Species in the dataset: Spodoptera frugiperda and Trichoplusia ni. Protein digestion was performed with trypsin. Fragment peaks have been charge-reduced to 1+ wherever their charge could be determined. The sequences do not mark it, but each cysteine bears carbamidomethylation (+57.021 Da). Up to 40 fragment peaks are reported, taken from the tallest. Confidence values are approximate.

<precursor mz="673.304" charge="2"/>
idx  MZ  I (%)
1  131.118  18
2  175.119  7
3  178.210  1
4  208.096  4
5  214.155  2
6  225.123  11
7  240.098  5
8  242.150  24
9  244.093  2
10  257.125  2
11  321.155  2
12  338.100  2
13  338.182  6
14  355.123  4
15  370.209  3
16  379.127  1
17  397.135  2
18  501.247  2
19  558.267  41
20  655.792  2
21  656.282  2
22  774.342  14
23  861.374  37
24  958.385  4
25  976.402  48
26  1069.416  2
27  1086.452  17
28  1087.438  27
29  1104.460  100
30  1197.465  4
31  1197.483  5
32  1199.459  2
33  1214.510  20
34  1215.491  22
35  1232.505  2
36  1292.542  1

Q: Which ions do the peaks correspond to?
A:
175.119 → y1
214.155 → a2
225.123 → b2-NH3
242.150 → b2
244.093 → int(QD)
257.125 → int(QQ)
321.155 → y2-NH3
338.182 → y2
370.209 → b3
501.247 → y3
558.267 → y4
774.342 → y6
861.374 → y7
958.385 → y8-H2O
976.402 → y8
1086.452 → y9-H2O
1087.438 → y9-NH3
1104.460 → y9
1214.510 → y10-H2O
1215.491 → y10-NH3

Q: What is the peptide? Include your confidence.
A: LQQDSTDGYYR
Confidence: 0.99

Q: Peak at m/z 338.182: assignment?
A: Peak m/z 338.182 -> y2: the last 2 residues (YR), charge 1+.

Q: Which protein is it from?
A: SFRICE_002777 (SFRICE_002777, A0A2H1WBF0, Spodoptera frugiperda), residues 213 to 223; it is shared, with other genes numbering 2.

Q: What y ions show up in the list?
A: y1, y2, y3, y4, y6, y7, y8 and y9.